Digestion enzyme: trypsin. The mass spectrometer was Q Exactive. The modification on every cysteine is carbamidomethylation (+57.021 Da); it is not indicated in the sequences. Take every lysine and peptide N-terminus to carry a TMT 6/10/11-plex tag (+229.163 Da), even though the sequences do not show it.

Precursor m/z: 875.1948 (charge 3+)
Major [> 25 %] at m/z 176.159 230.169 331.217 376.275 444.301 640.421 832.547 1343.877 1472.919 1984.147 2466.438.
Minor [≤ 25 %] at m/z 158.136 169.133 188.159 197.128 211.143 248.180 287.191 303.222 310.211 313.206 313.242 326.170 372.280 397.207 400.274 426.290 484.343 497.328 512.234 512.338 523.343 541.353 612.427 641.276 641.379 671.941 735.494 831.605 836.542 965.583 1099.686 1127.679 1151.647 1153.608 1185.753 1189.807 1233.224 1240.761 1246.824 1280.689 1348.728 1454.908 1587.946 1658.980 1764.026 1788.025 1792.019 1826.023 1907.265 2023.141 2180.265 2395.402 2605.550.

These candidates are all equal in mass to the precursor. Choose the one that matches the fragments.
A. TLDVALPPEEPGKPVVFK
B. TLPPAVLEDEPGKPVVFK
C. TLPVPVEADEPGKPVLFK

C = TLPVPVEADEPGKPVLFK. b and y ions with a match: 6 for A, 6 for B and 22 for C.

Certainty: very strong
Fragment annotation: 169.133 -> PV-CO internal, 197.128 -> PV internal, 211.143 -> LP internal, 230.169 -> cleaved tag, 303.222 -> a1, 310.211 -> LPV internal, 326.170 -> PVE internal, 331.217 -> b1, 376.275 -> y1, 397.207 -> PVEA internal, 426.290 -> b2-H2O, 444.301 -> b2, 512.234 -> PVEAD internal, 512.338 -> PGK internal, 523.343 -> y2, 541.353 -> b3, 612.427 -> a4, 640.421 -> b4, 641.276 -> PVEADE internal, 641.379 -> EPGK internal, 735.494 -> y4, 832.547 -> y5, 836.542 -> b6, 965.583 -> b7, 1151.647 -> b9, 1189.807 -> y6, 1246.824 -> y7, 1280.689 -> b10, 1343.877 -> y8, 1454.908 -> y9-H2O, 1472.919 -> y9, 1587.946 -> y10, 1658.980 -> y11, 1764.026 -> a13, 1788.025 -> y12, 1792.019 -> b13, 1984.147 -> y14, 2180.265 -> y16